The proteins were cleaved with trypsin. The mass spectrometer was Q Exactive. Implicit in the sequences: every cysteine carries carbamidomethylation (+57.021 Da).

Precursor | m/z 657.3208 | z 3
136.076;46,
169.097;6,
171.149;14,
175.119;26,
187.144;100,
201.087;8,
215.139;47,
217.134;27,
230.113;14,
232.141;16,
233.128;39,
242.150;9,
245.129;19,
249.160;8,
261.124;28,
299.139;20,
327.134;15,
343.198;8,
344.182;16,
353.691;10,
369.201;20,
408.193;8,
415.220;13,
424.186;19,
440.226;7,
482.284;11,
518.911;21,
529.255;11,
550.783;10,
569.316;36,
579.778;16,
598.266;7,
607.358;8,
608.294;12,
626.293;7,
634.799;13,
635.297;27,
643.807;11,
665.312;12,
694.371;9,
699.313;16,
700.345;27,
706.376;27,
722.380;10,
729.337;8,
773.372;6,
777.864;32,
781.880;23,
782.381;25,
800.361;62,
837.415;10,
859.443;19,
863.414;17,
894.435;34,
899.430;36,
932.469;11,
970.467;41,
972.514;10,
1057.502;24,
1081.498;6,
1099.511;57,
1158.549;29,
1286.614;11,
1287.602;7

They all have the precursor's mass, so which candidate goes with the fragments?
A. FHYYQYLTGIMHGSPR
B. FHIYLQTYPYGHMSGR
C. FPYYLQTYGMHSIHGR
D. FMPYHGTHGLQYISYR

FPYYLQTYGMHSIHGR, labeled C.

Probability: 99%
Ions assigned: 175.12 = y1 | 232.14 = y2 | 369.20 = y3 | 482.28 = y4 | 569.32 = y5 | 706.38 = y6 | 353.69 = y6^2+ | 837.42 = y7 | 894.44 = y8 | 1057.50 = y9 | 529.26 = y9^2+ | 1158.55 = y10 | 579.78 = y10^2+ | 1286.61 = y11 | 643.81 = y11^2+ | 700.35 = y12^2+ | 781.88 = y13^2+ | 863.41 = y14^2+ | 608.29 = y15^3+ | 245.13 = b2 | 408.19 = b3 | 634.80 = y11-H2O^2+ | 635.30 = y11-NH3^2+ | 773.37 = y13-NH3^2+ | 217.13 = a2 | 230.11 = QT internal | 233.13 = PY-CO internal | 242.15 = LQ internal | 261.12 = PY internal | 299.14 = YY-CO internal | 327.13 = YY internal | 343.20 = LQT internal | 424.19 = PYY internal | 136.08 = imm Y | 782.38 = y13^2+ iso1
Further peaks fit a co-eluting peptide: TLEAVTTEMYR (2+, m/z 657.32): 215.14 = b2 | 344.18 = b3 | 415.22 = b4 | 598.27 = y4 | 699.31 = y5 | 800.36 = y6 | 899.43 = y7 | 970.47 = y8 | 1099.51 = y9